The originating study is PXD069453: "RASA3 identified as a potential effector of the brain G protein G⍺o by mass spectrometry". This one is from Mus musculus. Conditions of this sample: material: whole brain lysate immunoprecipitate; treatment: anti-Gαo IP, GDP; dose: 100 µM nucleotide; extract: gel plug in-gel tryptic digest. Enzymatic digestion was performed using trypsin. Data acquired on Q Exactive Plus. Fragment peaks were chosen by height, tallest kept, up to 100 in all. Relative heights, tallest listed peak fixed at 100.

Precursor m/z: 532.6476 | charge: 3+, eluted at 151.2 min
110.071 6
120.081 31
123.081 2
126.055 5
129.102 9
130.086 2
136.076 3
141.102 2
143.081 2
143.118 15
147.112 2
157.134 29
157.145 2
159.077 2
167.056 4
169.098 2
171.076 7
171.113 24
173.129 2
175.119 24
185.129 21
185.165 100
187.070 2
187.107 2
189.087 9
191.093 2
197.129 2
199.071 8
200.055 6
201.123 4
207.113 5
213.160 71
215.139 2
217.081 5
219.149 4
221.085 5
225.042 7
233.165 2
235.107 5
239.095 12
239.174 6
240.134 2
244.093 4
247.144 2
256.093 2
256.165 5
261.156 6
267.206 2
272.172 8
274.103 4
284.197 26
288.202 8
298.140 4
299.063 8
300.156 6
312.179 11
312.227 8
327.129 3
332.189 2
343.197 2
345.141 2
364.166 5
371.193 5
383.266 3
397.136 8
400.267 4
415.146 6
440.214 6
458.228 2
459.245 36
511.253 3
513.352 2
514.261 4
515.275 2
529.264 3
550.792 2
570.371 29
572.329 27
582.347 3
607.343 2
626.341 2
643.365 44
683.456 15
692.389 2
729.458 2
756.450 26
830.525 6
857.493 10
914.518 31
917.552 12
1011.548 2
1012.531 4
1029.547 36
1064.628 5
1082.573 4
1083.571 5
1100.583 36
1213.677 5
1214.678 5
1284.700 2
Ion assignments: 110.07 is imm H | 120.08 is imm F | 143.12 is VA-28 internal | 157.13 is AL-28 internal | 159.08 is GT internal | 171.11 is VA internal | 175.12 is y1 | 185.13 is AL internal | 185.17 is a2 | 187.07 is AD internal | 197.13 is TL-18 internal | 213.16 is b2 | 215.14 is TL internal | 244.09 is ADG internal | 256.09 is DGT-18 internal | 256.17 is ALA internal | 274.10 is DGT internal | 284.20 is LVA internal | 300.16 is LAD internal | 312.18 is y2 | 312.23 is b3 | 343.20 is GTLA internal | 345.14 is ADGT internal | 371.19 is ALAD internal | 383.27 is b4 | 459.25 is y3 | 515.28 is y9^2 | 550.79 is y10^2 | 572.33 is y4 | 607.34 is y11^2 | 626.34 is y5-17 | 643.37 is y5 | 692.39 is y13^2 | 756.45 is y6 | 857.49 is y7 | 914.52 is y8 | 1011.55 is y9-18 | 1012.53 is y9-17 | 1029.55 is y9 | 1082.57 is y10-18 | 1083.57 is y10-17 | 1100.58 is y10 | 1213.68 is y11 | 1214.68 is y11 iso1 | 1284.70 is y12
Matches:
1) VLVALADGTLAIFHR: almost certain
Modified residues: none | Molecular formula: C74H122N20O19 | Theoretical neutral mass: 1594.9195 Da | Matched intensity: 71% | Bond coverage: 13 of 14 | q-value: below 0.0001